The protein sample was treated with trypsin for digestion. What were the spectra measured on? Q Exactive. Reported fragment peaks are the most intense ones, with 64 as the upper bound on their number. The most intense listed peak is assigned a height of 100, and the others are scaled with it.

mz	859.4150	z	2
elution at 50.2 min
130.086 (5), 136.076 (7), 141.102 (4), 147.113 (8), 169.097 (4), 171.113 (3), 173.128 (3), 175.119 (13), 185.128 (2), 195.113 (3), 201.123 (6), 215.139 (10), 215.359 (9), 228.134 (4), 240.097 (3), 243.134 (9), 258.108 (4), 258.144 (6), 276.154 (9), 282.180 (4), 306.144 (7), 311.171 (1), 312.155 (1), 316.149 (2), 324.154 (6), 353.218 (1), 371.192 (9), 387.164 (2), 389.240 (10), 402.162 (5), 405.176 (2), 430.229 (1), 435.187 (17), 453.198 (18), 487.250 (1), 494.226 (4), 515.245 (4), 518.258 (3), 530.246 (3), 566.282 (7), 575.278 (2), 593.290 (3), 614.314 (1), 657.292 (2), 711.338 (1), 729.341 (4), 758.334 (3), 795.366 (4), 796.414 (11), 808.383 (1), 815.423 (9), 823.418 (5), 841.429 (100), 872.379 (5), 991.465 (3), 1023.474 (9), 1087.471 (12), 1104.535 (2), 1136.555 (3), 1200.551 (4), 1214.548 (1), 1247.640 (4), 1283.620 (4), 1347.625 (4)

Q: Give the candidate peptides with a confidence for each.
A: IEQFLSQNTYM(ox)AEK
ID confidence: near certain, 99%

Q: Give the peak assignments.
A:
  130.086 y1-17
  136.076 immonium Y
  147.113 y1
  215.139 a2
  243.134 b2
  258.144 y2-18
  276.154 y2
  371.192 b3
  387.164 int EQF-18
  405.176 int EQF
  430.229 y4-64
  494.226 y4
  518.258 b4
  593.290 y5-64
  614.314 b5-17
  657.292 y5
  729.341 y12-18^2
  758.334 y6
  808.383 y7-64
  872.379 y7
  1023.474 y9-64
  1087.471 y9
  1136.555 y10-64
  1200.551 y10
  1283.620 y11-64
  1347.625 y11

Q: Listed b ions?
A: b2, b3 and b4.

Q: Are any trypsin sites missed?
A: It has none.

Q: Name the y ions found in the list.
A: y1, y2, y4, y5, y6, y7, y9, y10 and y11.